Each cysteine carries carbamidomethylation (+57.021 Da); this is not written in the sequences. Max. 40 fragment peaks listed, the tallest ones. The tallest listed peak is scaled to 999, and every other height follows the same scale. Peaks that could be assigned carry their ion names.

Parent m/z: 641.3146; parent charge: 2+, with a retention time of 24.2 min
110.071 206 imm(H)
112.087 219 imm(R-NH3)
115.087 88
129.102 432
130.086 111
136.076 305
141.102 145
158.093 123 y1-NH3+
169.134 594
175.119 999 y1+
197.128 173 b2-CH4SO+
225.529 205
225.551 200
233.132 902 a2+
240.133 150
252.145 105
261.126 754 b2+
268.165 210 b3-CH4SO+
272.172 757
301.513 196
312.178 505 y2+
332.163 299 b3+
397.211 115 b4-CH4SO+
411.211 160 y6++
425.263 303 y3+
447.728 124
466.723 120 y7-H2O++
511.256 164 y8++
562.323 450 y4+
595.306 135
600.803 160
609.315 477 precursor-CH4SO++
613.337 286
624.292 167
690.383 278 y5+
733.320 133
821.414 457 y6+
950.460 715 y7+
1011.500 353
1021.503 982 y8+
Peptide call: M(ox)LAEMQHLHR - confident, 99%
Modified residues: oxidation on M1
Formula: C53H88N18O15S2
Mass error: +2.2 ppm
Species: Streptomyces peucetius
Precursor neutral mass: 1280.615 Da

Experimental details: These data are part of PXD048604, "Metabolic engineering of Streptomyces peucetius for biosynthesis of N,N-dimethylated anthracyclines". Source organism: Streptomyces peucetius subsp. caesius. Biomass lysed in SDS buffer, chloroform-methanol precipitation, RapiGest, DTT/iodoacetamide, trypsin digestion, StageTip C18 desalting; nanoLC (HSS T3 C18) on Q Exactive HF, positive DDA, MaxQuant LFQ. Cleavage enzyme: trypsin. Setup: Q Exactive HF, HCD.